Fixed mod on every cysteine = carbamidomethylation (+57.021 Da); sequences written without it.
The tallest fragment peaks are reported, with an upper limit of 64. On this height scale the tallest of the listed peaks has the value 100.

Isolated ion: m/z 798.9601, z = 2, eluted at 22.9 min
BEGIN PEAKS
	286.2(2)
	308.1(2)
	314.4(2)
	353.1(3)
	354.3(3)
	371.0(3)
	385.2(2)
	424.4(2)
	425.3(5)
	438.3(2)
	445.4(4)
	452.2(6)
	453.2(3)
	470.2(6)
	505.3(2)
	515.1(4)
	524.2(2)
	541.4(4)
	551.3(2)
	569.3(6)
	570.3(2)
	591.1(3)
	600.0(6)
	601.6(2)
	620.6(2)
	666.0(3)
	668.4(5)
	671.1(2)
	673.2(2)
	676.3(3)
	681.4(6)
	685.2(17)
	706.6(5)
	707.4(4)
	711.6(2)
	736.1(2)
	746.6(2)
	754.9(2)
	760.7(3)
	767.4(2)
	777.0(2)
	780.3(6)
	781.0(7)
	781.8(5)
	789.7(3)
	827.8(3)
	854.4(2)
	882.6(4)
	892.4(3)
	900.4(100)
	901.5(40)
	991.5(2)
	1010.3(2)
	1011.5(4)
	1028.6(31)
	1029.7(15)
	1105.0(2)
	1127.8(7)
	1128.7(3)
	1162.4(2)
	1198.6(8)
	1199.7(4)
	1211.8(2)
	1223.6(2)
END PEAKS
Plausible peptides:
#1 VEGLAVKPGTTVAQAR (confidence 0.99)
Modifications: none; Elemental formula: C69H121N21O22; Error: +3.8 ppm; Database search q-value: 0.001; From protein: non-specific serine/threonine protein kinase (Tb06.30P15.520, Q586G9); Measured neutral mass: 1595.906 Da
Explained peaks: 445.4 [y(4)], 900.4 [y(9)], 1028.6 [y(10)], 1127.8 [y(11)], 1198.6 [y(12)], 600.0 [y(12)++], 685.2 [y(14)++], 470.2 [b(5)], 569.3 [b(6)], 1223.6 [b(13)], 1011.5 [y(10)-NH3], 452.2 [b(5)-H2O], 551.3 [b(6)-H2O], 541.4 [a(6)], 570.3 [b(6) isotope], 901.5 [y(9) isotope], 1029.7 [y(10) isotope], 1128.7 [y(11) isotope], 1199.7 [y(12) isotope]

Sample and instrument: Sampled organism(s): Trypanosoma brucei. Recorded for this sample: material: cell lysate; treatment: affinity pull-down with TbUMSBP2 bait; extract: high-salt eluate, SDS-PAGE gel band, tryptic digest. Digest: trypsin. Spectra were acquired by CID fragmentation; the instrument was LTQ Orbitrap. Low-resolution MS/MS; allow 0.5 m/z on fragment masses.